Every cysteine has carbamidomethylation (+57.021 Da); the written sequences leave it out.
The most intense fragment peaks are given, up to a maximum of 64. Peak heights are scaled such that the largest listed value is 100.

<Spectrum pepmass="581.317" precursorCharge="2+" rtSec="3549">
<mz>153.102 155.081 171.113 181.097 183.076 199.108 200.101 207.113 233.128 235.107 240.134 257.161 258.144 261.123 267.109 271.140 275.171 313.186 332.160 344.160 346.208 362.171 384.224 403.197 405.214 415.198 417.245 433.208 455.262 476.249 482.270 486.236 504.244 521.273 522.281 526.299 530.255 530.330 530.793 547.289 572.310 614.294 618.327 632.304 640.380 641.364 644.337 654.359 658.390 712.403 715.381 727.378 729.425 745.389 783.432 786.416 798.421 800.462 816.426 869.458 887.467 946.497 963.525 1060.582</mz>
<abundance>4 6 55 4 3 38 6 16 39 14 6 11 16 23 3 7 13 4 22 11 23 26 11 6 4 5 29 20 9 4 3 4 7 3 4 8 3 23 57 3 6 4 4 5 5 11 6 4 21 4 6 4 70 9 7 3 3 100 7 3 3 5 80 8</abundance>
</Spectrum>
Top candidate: TPYAAQLAAQK (99%)
Formula: C52H84N14O16; Calculated mass: 1160.6190 Da; Cleavage: one end was not made by the enzyme
Peak labels: 800.462 (y8); 963.525 (y9); 729.425 (y7); 530.793 (y10^2+); 171.113 (a2); 233.128 (internal PY-CO); 199.108 (b2); 417.245 (y4); 362.171 (b3); 346.208 (y3); 530.330 (y5); 261.123 (internal PY); 332.160 (internal PYA); 658.390 (y6); 433.208 (b4); 258.144 (y2-NH3); 207.113 (internal YA-CO); 235.107 (internal YA); 275.171 (y2); 344.160 (b3-H2O); 257.161 (y2-H2O); 641.364 (y6-NH3); 384.224 (internal AAQL); 745.389 (b7); 1060.582 (y10); 783.432 (y8-NH3); 504.244 (b5); 816.426 (b8); 271.140 (internal AAQ); 200.101 (internal AQ); 644.337 (internal PYAAQL); 572.310 (precursor-H2O^2+); 403.197 (internal PYAA); 632.304 (b6); 946.497 (y9-NH3); 415.198 (b4-H2O); 614.294 (b6-H2O); 313.186 (internal AQL); 727.378 (b7-H2O); 522.281 (y10-NH3^2+); 712.403 (y7-NH3); 405.214 (a4); 181.097 (b2-H2O); 476.249 (a5); 486.236 (b5-H2O); 482.270 (y9^2+); 887.467 (b9); 869.458 (b9-H2O); 798.421 (b8-H2O)

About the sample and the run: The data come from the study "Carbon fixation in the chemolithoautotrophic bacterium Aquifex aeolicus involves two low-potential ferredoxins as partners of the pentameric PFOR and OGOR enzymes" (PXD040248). Sampled organism(s): Aquifex aeolicus. Sample details: strain: VF5; material: cells; medium: SME mineral medium with thiosulfate under H2/CO2; time: late exponential phase; extract: total protein extract (5% SDS), S-Trap digestion. Proteolysis was carried out with trypsin. Fragmentation by HCD; spectra measured on Q Exactive.